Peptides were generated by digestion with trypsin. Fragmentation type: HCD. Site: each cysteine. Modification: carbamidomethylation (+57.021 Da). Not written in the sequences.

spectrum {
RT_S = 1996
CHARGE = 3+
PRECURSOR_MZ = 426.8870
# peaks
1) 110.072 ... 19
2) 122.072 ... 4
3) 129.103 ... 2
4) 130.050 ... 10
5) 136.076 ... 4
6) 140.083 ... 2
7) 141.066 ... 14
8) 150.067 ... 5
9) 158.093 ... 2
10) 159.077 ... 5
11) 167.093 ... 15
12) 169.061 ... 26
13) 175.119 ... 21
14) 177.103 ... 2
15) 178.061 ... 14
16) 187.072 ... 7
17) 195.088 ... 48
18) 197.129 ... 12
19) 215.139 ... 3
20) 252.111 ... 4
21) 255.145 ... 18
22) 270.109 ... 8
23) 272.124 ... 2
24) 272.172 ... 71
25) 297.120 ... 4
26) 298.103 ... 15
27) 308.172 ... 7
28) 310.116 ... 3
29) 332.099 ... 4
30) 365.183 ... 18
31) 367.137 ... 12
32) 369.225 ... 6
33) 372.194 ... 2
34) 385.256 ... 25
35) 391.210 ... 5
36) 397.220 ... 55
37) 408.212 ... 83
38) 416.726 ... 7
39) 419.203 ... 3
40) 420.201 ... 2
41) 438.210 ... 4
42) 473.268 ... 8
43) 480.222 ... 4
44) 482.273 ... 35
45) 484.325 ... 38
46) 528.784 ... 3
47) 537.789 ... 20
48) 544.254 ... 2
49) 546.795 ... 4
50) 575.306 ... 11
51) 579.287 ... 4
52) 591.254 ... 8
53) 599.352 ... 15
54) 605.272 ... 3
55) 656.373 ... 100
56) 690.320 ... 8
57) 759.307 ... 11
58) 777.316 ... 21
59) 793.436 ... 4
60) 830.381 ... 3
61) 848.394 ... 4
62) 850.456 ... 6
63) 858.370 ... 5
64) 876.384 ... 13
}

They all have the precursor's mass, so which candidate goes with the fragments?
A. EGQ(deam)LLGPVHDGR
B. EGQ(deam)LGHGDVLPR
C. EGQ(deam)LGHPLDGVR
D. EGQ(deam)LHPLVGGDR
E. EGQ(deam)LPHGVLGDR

Choice B, EGQ(deam)LGHGDVLPR. b and y ions with a match: 6 for A, 13 for B, 9 for C, 6 for D and 6 for E.

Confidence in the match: 0.99
Fragment annotation:
mz,ion
110.07,imm H
158.09,y1-NH3
159.08,a2
167.09,int(GH-CO)
169.06,b2-H2O
175.12,y1
187.07,b2
195.09,int(GH)
252.11,int(GHG)
255.15,y2-NH3
272.12,int(GDV)
272.17,y2
298.10,b3-H2O
308.17,int(LGH)
310.12,int(HGD)
367.14,int(GHGD)
385.26,y3
397.22,y7 2+
416.73,y8-H2O 2+
473.27,y9-H2O 2+
482.27,y9 2+
484.33,y4
537.79,y10-H2O 2+
544.25,b11-NH3 2+
546.80,y10 2+
575.31,y11 2+
599.35,y5
605.27,b6-H2O
656.37,y6
777.32,b8-H2O
793.44,y7
850.46,y8
876.38,b9-H2O